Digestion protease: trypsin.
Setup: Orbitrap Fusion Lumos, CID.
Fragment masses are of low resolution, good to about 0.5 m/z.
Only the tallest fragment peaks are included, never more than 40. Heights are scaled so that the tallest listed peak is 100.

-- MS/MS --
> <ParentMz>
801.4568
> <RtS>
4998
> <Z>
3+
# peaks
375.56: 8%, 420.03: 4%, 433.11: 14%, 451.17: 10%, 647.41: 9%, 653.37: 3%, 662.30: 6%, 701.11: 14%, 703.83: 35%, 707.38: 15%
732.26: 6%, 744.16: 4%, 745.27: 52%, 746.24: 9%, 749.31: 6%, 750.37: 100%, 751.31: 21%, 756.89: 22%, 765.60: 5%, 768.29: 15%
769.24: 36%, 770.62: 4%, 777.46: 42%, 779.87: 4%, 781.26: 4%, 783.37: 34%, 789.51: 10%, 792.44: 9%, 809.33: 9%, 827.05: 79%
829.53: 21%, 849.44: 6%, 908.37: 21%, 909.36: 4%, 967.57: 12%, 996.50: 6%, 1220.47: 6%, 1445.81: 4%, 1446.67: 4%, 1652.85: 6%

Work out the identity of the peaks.
451.17 -> y1+, 653.37 -> y3+, 750.37 -> y4+, 375.56 -> y4++, 849.44 -> y5+, 996.50 -> y6+, 781.26 -> y11++, 829.53 -> y12++, 433.11 -> b1+, 745.27 -> b4+, 647.41 -> b9++, 703.83 -> b10++, 777.46 -> b11++, 1652.85 -> b12+, 827.05 -> b12++, 768.29 -> b11-H2O++, 967.57 -> b15-H2O++, 746.24 -> b4+ isotope, 751.31 -> y4+ isotope

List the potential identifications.
[TMTpro]-QPSQPPPQEIFVPTTK[TMTpro]
Certainty: 0.99
Competing matches: none in contention